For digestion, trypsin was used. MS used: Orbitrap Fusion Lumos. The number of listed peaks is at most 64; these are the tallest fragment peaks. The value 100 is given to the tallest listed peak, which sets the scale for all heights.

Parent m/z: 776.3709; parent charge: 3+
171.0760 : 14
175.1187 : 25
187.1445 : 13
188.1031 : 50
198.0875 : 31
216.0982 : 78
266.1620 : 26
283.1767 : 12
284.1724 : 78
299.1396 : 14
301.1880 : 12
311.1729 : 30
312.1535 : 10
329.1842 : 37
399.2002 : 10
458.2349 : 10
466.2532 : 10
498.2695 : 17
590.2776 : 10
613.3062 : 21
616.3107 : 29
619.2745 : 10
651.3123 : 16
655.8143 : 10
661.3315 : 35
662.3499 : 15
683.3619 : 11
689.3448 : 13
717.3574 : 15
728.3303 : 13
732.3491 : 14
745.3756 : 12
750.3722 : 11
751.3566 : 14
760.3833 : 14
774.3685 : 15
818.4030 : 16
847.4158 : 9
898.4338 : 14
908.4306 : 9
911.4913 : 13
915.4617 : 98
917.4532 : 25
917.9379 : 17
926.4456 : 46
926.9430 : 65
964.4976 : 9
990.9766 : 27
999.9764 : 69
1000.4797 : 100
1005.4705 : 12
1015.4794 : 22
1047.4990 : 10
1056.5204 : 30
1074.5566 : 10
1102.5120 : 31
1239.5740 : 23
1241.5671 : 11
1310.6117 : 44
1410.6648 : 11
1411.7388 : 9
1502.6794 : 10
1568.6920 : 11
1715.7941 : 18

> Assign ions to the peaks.
y_2 = 284.1724, y_3 = 399.2002, y_4 = 498.2695, y_5 = 613.3062, y_6 = 728.3303, y_9 = 1015.4794, y_10 = 1102.5120, y_11 = 1239.5740, y_12 = 1310.6117, y_12++ = 655.8143, y_15++ = 847.4158, y_17++ = 926.4456, y_18++ = 999.9764, y_19++ = 1056.5204, b_2 = 216.0982, b_3 = 329.1842, y_2-H2O = 266.1620, y_17-H2O++ = 917.4532, y_17-NH3++ = 917.9379, y_18-H2O++ = 990.9766, y_19-H2O++ = 1047.4990, b_2-H2O = 198.0875, b_3-H2O = 311.1729, b_3-NH3 = 312.1535, b_4-H2O = 458.2349, b_6-H2O = 616.3107, b_9-NH3 = 1000.4797, a_2 = 188.1031, a_3 = 301.1880, y_17++ iso1 = 926.9430

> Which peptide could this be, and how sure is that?
NTLFGTFHVAHSSSLDDVDHK, almost certain

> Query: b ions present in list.
b2 and b3.